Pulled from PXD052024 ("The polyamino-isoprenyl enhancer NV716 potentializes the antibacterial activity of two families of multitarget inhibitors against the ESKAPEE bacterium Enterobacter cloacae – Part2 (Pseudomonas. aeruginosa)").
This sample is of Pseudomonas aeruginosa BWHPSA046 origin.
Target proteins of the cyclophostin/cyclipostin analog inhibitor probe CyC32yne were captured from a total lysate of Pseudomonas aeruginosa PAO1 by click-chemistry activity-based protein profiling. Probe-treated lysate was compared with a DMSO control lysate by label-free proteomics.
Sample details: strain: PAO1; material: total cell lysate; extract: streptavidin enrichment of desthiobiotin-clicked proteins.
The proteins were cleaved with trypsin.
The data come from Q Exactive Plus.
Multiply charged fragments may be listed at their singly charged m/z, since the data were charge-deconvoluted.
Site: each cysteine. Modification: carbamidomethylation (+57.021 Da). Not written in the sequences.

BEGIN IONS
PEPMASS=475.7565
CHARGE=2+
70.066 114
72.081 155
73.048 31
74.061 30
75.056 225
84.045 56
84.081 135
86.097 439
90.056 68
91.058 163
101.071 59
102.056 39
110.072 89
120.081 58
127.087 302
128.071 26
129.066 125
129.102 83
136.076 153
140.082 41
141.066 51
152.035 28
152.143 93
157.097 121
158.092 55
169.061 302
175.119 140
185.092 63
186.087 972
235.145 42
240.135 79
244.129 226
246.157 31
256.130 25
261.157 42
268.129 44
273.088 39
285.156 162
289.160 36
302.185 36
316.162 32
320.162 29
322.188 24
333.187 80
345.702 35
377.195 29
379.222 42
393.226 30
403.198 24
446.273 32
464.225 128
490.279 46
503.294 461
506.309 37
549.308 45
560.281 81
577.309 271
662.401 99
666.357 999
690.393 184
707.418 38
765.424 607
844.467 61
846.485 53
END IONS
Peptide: GQVYGLSAR
Reliability: 99%
Mods: none
Molecular formula: C41H67N13O13
Calculated mass: 949.4981 Da
Precursor error: +0.3 ppm
Bond coverage: 7 of 8
Source protein: Glucans biosynthesis protein G (opgG, Q9HUA5)
Taxon: Pseudomonas aeruginosa
Fragment matches: 666.357 is y6; 186.087 is b2; 765.424 is y7; 503.294 is y5; 86.097 is immonium L/I; 169.061 is b2-NH3; 285.156 is b3; 72.081 is immonium V; 136.076 is immonium Y; 175.119 is y1; 333.187 is y3; 101.071 is immonium Q; 84.045 is immonium Q-NH3; 158.092 is a2; 268.129 is b3-NH3; 316.162 is y3-NH3; 446.273 is y4; 246.157 is y2; 320.162 is int(VYG)